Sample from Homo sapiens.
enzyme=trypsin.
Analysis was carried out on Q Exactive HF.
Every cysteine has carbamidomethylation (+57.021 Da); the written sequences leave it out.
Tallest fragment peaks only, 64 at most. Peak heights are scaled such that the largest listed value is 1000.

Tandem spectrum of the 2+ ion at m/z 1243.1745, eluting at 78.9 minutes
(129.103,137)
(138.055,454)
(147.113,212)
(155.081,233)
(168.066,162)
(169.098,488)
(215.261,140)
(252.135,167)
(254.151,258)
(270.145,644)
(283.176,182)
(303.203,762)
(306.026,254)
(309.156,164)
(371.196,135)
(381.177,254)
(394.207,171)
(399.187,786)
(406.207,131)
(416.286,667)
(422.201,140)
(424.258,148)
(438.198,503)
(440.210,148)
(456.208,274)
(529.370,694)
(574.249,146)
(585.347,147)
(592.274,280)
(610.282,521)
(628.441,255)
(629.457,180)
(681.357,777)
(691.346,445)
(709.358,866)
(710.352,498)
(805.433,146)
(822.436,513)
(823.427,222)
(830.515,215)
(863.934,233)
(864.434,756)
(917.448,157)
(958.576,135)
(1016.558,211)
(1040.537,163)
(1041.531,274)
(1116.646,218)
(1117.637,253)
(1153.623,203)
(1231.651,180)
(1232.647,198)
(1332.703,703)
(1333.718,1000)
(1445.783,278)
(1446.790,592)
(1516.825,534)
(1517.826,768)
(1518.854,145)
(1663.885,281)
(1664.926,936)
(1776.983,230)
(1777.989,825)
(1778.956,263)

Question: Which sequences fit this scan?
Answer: PATEGPGVLFAITDSAQAMVLLGVK
Confidence in the match: near certain

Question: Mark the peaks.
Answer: {"y1-H2O": 129.103, "y1": 147.113, "internal GP": 155.081, "b2": 169.098, "b3-H2O": 252.135, "internal PGV": 254.151, "b3": 270.145, "y3": 303.203, "b4-H2O": 381.177, "b4": 399.187, "y4": 416.286, "b5-H2O": 438.198, "b5": 456.208, "y5": 529.370, "b7-H2O": 592.274, "b7": 610.282, "y6": 628.441, "a8": 681.357, "b8-H2O": 691.346, "b8": 709.358, "b9": 822.436, "y8": 830.515, "y9": 958.576, "b11": 1040.537, "y11": 1116.646, "b12": 1153.623, "y13": 1332.703, "y13 M+1": 1333.718, "y14": 1445.783, "y15": 1516.825, "y15 M+1": 1517.826, "y16": 1663.885, "y17": 1776.983}

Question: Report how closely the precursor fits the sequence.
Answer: Taking 1243.1722 as the calculated m/z, the error equals +1.9 ppm.